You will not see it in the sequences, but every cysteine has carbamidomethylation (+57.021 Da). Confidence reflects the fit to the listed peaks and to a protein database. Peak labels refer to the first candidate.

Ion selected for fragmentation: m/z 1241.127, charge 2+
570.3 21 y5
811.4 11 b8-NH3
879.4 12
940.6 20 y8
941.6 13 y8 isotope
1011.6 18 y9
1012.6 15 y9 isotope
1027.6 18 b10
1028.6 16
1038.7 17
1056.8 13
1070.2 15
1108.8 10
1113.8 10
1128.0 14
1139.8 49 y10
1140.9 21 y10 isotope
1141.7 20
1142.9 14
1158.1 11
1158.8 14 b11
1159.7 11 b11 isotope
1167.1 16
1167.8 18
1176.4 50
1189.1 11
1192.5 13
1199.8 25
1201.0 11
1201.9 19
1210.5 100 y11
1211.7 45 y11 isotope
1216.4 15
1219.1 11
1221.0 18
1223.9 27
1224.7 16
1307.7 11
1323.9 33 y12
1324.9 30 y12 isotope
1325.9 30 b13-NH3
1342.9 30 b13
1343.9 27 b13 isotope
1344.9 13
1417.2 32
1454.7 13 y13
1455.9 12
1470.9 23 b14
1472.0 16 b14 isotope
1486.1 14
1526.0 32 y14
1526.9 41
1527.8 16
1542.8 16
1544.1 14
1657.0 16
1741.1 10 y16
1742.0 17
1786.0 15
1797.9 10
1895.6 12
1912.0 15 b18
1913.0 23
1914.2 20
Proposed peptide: NNILSQASQAMLAQANQQPQNVL, probability 90%
Theoretical neutral mass: 2480.2442 Da
Cleavages seen: 9 of 22
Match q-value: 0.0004
Species: Bacillus subtilis
Order not fixed by the main ion series: N1-A7, S8-Q9, N16-Q18, P19-L23

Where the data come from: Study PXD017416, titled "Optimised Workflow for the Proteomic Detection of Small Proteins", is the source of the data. The sample comes from Bacillus subtilis subsp. subtilis str. 168. The sample: strain: 168 trp+; material: cells (intracellular proteins); extract: Lys-C digest; method: LTQ Orbitrap Elite, CID. Fragmentation technique: CID. Expect fragment mass errors of up to 0.5 m/z.